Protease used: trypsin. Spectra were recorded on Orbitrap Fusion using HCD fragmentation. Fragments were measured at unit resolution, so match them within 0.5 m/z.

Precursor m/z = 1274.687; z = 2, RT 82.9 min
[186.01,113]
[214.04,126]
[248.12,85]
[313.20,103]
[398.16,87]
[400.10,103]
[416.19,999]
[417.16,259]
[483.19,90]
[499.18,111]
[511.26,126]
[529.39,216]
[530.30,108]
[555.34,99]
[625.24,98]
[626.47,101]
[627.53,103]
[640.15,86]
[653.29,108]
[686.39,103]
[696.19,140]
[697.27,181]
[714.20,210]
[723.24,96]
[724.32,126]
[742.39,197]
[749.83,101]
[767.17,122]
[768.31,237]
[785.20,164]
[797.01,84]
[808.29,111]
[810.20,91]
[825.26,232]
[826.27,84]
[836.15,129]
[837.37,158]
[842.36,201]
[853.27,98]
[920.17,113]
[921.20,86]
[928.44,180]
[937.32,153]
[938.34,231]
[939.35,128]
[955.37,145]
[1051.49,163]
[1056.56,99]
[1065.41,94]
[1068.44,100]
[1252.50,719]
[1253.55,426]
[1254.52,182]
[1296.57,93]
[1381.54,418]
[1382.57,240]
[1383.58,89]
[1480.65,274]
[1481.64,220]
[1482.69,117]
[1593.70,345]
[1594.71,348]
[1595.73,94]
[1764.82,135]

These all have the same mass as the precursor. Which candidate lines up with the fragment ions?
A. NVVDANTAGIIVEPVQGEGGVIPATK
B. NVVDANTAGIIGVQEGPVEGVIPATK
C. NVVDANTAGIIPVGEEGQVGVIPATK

Candidate A: NVVDANTAGIIVEPVQGEGGVIPATK.

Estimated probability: 99%
Labelled peaks:
ion	m/z
y2	248.12
y4	416.19
y5	529.39
y8	742.39
y10	928.44
y11	1056.56
y13	1252.50
y14	1381.54
y15	1480.65
y16	1593.70
b2	214.04
b3	313.20
b5	499.18
b7	714.20
b8	785.20
b9	842.36
b10	955.37
b11	1068.44
b13	1296.57
y4-18	398.16
y5-18	511.26
y8-18	724.32
y9-18	853.27
b7-18	696.19
b7-17	697.27
b8-18	767.17
b8-17	768.31
b9-17	825.26
b10-18	937.32
b10-17	938.34
b11-17	1051.49
a2	186.01
a4	400.10
y4 isotope	417.16
b9-17 isotope	826.27
b10-17 isotope	939.35
y13 isotope	1253.55
y14 isotope	1382.57
y15 isotope	1481.64
y16 isotope	1594.71